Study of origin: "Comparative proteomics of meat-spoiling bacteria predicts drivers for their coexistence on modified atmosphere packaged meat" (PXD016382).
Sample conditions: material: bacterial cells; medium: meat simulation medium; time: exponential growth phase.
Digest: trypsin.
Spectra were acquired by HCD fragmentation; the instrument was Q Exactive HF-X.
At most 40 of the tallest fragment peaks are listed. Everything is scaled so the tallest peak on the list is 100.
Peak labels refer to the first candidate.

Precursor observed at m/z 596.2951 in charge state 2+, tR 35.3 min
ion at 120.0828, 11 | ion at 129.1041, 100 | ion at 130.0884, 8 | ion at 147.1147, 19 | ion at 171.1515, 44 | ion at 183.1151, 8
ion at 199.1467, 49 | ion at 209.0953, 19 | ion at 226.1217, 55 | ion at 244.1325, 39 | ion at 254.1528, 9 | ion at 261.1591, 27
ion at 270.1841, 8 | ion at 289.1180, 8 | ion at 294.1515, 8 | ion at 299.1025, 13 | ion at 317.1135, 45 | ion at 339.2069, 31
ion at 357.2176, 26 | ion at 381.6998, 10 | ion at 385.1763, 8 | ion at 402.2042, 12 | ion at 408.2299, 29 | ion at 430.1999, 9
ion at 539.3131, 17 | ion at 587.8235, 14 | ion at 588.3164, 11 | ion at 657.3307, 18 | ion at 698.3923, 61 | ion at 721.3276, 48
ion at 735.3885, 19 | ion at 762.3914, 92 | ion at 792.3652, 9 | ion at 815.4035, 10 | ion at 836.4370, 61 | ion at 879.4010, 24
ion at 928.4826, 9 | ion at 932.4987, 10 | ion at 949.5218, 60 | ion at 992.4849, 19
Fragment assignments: 762.3914 [y6], 381.6998 [y6^2+], 317.1135 [b3], 430.1999 [b4], 299.1025 [b3-18], 289.1180 [a3]
Proposed peptide: DSNIPITEM(ox)R, probability 60%; another sequence or form, probability 40%